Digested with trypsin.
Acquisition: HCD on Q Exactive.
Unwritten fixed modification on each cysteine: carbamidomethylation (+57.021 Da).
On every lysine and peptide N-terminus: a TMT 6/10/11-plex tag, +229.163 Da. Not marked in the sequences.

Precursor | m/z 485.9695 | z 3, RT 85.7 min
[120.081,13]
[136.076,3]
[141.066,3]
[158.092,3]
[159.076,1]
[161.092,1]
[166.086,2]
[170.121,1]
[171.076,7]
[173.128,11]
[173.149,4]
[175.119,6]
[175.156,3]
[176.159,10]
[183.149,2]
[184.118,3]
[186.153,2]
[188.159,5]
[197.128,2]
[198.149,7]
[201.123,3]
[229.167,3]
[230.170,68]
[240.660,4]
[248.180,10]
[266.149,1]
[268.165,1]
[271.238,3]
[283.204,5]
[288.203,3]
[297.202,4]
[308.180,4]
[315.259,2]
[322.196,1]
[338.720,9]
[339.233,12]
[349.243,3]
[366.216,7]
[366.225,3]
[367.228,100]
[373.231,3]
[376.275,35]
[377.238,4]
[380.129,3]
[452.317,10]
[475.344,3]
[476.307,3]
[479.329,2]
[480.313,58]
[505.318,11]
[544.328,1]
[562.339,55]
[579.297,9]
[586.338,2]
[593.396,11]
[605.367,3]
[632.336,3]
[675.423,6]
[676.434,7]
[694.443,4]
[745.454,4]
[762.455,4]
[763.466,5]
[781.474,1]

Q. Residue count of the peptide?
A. A total of 9 residues.

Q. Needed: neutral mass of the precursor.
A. 1454.887 Da; that is (m/z − 1.00728) times 3.

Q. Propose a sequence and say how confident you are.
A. HILTSIGEK [99%]

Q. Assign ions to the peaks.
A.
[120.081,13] unassigned
[136.076,3] unassigned
[141.066,3] unassigned
[158.092,3] unassigned
[159.076,1] unassigned
[161.092,1] unassigned
[166.086,2] unassigned
[170.121,1] unassigned
[171.076,7] unassigned
[173.128,11] int. SI-CO
[173.149,4] unassigned
[175.119,6] unassigned
[175.156,3] unassigned
[176.159,10] unassigned
[183.149,2] unassigned
[184.118,3] b1++
[186.153,2] unassigned
[188.159,5] unassigned
[197.128,2] unassigned
[198.149,7] unassigned
[201.123,3] int. SI
[229.167,3] unassigned
[230.170,68] cleaved tag
[240.660,4] b2++
[248.180,10] unassigned
[266.149,1] unassigned
[268.165,1] unassigned
[271.238,3] unassigned
[283.204,5] unassigned
[288.203,3] unassigned
[297.202,4] b3++
[308.180,4] unassigned
[315.259,2] unassigned
[322.196,1] unassigned
[338.720,9] b4-H2O++
[339.233,12] a1+
[349.243,3] unassigned
[366.216,7] unassigned
[366.225,3] unassigned
[367.228,100] b1+
[373.231,3] unassigned
[376.275,35] y1+
[377.238,4] unassigned
[380.129,3] unassigned
[452.317,10] a2+
[475.344,3] unassigned
[476.307,3] unassigned
[479.329,2] unassigned
[480.313,58] b2+
[505.318,11] y2+
[544.328,1] y3-H2O+
[562.339,55] y3+
[579.297,9] unassigned
[586.338,2] unassigned
[593.396,11] b3+
[605.367,3] unassigned
[632.336,3] unassigned
[675.423,6] y4+
[676.434,7] b4-H2O+
[694.443,4] b4+
[745.454,4] unassigned
[762.455,4] y5+
[763.466,5] b5-H2O+
[781.474,1] b5+

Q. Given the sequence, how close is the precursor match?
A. Referenced to the computed m/z of 485.9694, the error is +0.3 ppm.

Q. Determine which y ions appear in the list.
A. y1, y2, y3, y4 and y5.

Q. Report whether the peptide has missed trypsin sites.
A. No missed cleavages.

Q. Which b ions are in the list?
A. b1, b2, b3, b4 and b5.